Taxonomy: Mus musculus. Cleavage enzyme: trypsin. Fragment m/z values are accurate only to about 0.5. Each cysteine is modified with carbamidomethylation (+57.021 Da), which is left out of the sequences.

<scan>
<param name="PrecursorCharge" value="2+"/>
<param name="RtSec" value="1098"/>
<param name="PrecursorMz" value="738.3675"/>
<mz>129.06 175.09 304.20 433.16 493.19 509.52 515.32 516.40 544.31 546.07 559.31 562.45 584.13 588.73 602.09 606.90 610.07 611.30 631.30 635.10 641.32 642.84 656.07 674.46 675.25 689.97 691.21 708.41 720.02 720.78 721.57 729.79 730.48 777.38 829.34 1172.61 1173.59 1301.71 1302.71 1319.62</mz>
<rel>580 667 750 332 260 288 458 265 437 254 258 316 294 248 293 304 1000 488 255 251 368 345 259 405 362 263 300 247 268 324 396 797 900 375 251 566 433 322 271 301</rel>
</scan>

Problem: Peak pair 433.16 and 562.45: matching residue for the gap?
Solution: The observed gap, 129.29, agrees with the residue mass of glutamate (E), 129.04.

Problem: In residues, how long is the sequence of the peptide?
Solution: 11 amino acid residues.

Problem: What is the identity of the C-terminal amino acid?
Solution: Arginine, written R.

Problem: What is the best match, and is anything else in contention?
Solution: KEMQLRQEEER 99%

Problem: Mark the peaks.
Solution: 610.07 [y9 2+], 729.79 [precursor-H2O 2+], 304.20 [y2], 175.09 [y1], 1172.61 [b9], 544.31 [y8 2+], 1173.59 [b9 isotope], 674.46 [y10 2+], 433.16 [y3], 1301.71 [b10], 562.45 [y4], 1302.71 [b10 isotope], 829.34 [y6-NH3]

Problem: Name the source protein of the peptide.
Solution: Splicing factor, proline- and glutamine-rich (Sfpq, Q8VIJ6), residues 553 to 563.